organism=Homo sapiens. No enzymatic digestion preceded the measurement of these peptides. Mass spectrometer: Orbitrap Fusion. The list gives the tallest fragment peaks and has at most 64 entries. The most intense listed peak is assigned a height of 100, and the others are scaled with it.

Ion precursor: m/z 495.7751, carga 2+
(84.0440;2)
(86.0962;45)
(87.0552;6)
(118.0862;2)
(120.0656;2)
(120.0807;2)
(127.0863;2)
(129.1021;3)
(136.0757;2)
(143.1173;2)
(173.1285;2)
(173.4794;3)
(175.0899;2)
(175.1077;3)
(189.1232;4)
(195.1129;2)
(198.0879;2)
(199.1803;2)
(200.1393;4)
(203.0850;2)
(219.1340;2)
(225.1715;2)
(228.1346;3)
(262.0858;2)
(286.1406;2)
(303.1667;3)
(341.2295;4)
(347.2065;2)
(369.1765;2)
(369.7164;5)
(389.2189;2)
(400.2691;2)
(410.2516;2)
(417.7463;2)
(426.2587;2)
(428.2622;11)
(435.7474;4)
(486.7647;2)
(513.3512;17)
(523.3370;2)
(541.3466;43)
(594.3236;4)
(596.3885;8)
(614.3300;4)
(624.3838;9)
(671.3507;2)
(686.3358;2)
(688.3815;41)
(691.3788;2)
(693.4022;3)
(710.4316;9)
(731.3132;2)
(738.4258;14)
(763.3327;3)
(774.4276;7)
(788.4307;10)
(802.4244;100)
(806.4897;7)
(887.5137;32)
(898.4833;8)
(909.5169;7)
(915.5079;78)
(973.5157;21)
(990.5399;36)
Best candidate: RLASLM[Oxidation]NLG
Assignment confidence: 0.99
Not ruled out: nothing close
Formula: C41H75N13O13S | Calculated mass: 989.5328 Da | Bond coverage: 6 of 8 | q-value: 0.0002 | From protein: Matrin-3 (MATR3, P43243) | Protein positions: 51-59
Identified fragments:
* 86.0962 = immonium L/I
* 87.0552 = immonium N
* 189.1232 = y2+
* 200.1393 = int. NL-CO
* 228.1346 = int. NL
* 262.0858 = int. M[Oxidation]N
* 286.1406 = y3-NH3+
* 303.1667 = y3+
* 341.2295 = b3+
* 400.2691 = a4+
* 410.2516 = b4-H2O+
* 428.2622 = b4+
* 486.7647 = precursor-H2O++
* 513.3512 = a5+
* 523.3370 = b5-H2O+
* 541.3466 = b5+
* 624.3838 = b6-CH4SO+
* 671.3507 = b6-NH3+
* 688.3815 = b6+
* 738.4258 = b7-CH4SO+
* 774.4276 = a7+
* 802.4244 = b7+
* 887.5137 = a8+
* 898.4833 = b8-NH3+
* 915.5079 = b8+
* 990.5399 = precursor+